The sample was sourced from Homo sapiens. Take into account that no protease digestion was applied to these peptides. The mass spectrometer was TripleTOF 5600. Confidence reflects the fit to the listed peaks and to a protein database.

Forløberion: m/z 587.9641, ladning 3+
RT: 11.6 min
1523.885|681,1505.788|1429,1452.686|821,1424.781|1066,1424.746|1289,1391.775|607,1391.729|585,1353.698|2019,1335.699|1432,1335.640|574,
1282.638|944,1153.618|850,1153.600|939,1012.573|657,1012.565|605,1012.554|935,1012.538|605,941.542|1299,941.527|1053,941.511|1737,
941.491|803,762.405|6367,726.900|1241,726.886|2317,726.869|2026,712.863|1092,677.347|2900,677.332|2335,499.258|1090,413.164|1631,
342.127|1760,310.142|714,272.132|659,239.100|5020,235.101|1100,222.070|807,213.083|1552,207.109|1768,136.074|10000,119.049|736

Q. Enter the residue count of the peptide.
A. A total of 16 residues.

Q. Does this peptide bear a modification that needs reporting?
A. No, none to report.

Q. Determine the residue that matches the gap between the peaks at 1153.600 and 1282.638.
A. The match is glutamate (E): gap 129.038, residue mass 129.043.

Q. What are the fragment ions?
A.
136.074	immonium Y
213.083	int PD
239.100	y2
272.132	b2
310.142	y3
342.127	int PDE
413.164	int PDEA
499.258	b4
677.347	b12++
726.869	b13++
762.405	b14++
941.511	b8
1153.600	b10
1282.638	b11
1335.640	b12-H2O
1353.698	b12
1424.746	a13
1452.686	b13
1505.788	b14-H2O

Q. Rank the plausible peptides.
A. RDLNKSINPDEAVAYG
Match confidence: 99%